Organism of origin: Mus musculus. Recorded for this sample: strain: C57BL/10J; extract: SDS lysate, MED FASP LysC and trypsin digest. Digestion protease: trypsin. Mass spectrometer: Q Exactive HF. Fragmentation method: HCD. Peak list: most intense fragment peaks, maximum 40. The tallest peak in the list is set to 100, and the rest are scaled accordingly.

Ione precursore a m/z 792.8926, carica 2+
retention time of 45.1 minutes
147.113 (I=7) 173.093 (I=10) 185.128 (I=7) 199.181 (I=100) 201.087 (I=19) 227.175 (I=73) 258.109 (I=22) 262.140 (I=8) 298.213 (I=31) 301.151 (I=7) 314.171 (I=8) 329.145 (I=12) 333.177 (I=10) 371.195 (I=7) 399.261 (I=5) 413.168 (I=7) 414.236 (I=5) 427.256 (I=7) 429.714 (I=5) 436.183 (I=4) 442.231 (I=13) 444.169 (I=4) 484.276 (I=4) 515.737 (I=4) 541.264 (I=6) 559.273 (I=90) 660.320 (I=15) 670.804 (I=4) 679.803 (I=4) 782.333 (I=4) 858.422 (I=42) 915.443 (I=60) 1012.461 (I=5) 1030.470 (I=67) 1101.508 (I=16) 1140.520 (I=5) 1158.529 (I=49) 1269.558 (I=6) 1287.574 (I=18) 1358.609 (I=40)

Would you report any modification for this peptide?
Yes, it is modified: deamidation on N7.

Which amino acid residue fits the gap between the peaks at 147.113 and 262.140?
Observed 115.027, residue mass 115.027, matched to aspartate (D).

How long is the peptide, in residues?
The peptide is 16 residues long.

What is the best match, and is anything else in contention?
IIAEGAN(+0.98)GPTTPEADK (almost certain)

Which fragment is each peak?
147.113 is y1; 262.140 is y2; 333.177 is y3; 559.273 is y5; 660.320 is y6; 858.422 is y8; 429.714 is y8^2+; 915.443 is y9; 1030.470 is y10; 515.737 is y10^2+; 1101.508 is y11; 1158.529 is y12; 1287.574 is y13; 1358.609 is y14; 679.803 is y14^2+; 227.175 is b2; 298.213 is b3; 427.256 is b4; 484.276 is b5; 541.264 is y5-H2O; 1012.461 is y10-H2O; 1140.520 is y12-H2O; 1269.558 is y13-H2O; 670.804 is y14-H2O^2+; 199.181 is a2; 399.261 is a4; 173.093 is internal AE-CO; 185.128 is internal IA; 201.087 is internal AE; 258.109 is internal AEG; 314.171 is internal IAE; 329.145 is internal AEGA; 371.195 is internal IAEG; 413.168 is internal PEAD